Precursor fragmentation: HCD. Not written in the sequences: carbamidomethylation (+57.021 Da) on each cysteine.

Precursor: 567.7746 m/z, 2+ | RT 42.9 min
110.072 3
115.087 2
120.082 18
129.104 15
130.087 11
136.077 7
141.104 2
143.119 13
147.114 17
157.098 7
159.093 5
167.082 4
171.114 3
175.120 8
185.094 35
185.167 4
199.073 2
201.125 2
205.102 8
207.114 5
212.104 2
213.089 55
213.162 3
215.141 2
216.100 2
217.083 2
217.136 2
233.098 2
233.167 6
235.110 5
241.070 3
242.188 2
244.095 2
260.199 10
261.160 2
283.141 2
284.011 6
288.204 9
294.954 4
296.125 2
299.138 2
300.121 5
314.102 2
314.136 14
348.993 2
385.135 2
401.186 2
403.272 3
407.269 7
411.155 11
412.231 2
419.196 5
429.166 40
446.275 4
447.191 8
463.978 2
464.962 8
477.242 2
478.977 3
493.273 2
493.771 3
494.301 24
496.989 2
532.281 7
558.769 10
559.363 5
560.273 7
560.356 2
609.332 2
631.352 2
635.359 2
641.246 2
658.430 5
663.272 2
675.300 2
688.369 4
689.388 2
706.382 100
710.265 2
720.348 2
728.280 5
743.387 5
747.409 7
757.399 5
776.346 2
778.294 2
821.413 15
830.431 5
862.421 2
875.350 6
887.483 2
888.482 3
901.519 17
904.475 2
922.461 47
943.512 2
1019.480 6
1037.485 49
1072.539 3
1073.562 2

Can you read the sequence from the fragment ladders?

Precursor (2+) at m/z 567.7746: neutral mass 1133.535 Da.

y ladder from the C-terminus, baseline water + proton = 19.018:
y1 147.114: +128.096 = K
y2 260.199: +113.085 = L/I
y3 407.269: +147.070 = F
y4 494.301: +87.032 = S
y5 609.332: +115.031 = D
y6 706.382: +97.050 = P
y7 821.413: +115.031 = D
y8 922.461: +101.048 = T
y9 1037.485: +115.024 = D
Whole peptide (MH+) minus the last y ion: 97.06 = P

b ions: N-terminus first, starting mass one proton (1.007):
b2 213.089: +212.082 = perhaps D + P (order unknown)
b3 314.136: +101.047 = T
b4 429.166: +115.030 = D
b6 641.246: +212.080 = perhaps D + P (order unknown)
b7 728.280: +87.034 = S
b8 875.350: +147.070 = F
MH+ less water exceeds the last b ion by 241.18, corresponding to perhaps K + L/I (order unknown)

So the match is PDTDPDSFLK, and its mass works out to 1133.524 Da. The steps do not tell L from I, so the letters chosen there are not shown by the ladders.

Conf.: very high
Annotation: F immonium at 120.082 | y1-H2O at 129.104 | y1-NH3 at 130.087 | y1 at 147.114 | a2 at 185.094 | int DT-H2O at 199.073 | int SF-CO at 207.114 | b2 at 213.089 | int DT at 217.083 | int FL-CO at 233.167 | int SF at 235.110 | y2-H2O at 242.188 | y2 at 260.199 | int FL at 261.160 | b3-H2O at 296.125 | int PDS at 300.121 | b3 at 314.136 | y3 at 407.269 | b4-H2O at 411.155 | b4 at 429.166 | int PDSF at 447.191 | y4 at 494.301 | precursor-H2O++ at 558.769 | int PDSFL at 560.273 | y5 at 609.332 | b6 at 641.246 | y6-H2O at 688.369 | y6 at 706.382 | b7-H2O at 710.265 | b7 at 728.280 | y7 at 821.413 | b8 at 875.350 | y8 at 922.461 | y9-H2O at 1019.480 | y9 at 1037.485